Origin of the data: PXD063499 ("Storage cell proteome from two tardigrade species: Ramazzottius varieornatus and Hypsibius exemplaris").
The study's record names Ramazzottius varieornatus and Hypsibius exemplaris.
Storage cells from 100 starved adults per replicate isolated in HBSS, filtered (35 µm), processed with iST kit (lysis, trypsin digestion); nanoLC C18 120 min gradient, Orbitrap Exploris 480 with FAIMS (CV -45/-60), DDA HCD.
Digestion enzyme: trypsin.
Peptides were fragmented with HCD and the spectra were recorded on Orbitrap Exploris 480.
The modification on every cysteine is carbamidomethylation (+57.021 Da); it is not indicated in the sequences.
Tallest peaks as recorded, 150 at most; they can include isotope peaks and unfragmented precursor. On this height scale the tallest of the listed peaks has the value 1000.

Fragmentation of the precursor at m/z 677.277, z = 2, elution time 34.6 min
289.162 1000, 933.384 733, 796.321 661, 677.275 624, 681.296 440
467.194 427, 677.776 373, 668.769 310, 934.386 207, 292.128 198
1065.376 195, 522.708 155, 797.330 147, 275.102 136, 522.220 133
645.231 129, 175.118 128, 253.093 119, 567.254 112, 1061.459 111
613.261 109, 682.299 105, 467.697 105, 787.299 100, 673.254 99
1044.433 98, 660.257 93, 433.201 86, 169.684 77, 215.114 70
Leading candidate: [Acetyl]-SYQHDNYDNR
Match probability: 0.99
Calculated mass: 1352.5382 Da
Share of listed intensity explained: 89%
Bonds covered: 6 of 9
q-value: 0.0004
Protein: Eukaryotic translation initiation factor 3 subunit L (BV898_02214, A0A1W0X8J8)
Residues: 2-11
Species: Hypsibius exemplaris
Precursor neutral mass: 1352.539 Da
Order not fixed by the main ion series: S1-Q3, Y7-D8
Fragment annotation: y2 (289.162); y7 (933.384); y6 (796.321); precursor(2+) (677.275); y5 (681.296); y7(2+) (467.194); precursor(2+) M+1 (677.776); precursor-17(2+) (668.769); y7 M+1 (934.386); int YQ (292.128); b8 (1065.376); y8-17(2+) (522.708); y6 M+1 (797.330); b2-18 (275.102); y8-18(2+) (522.220); y1 (175.118); int HD (253.093); y4 (567.254); y5 M+1 (682.299); y7(2+) M+1 (467.697); b6 (787.299); b5 (673.254)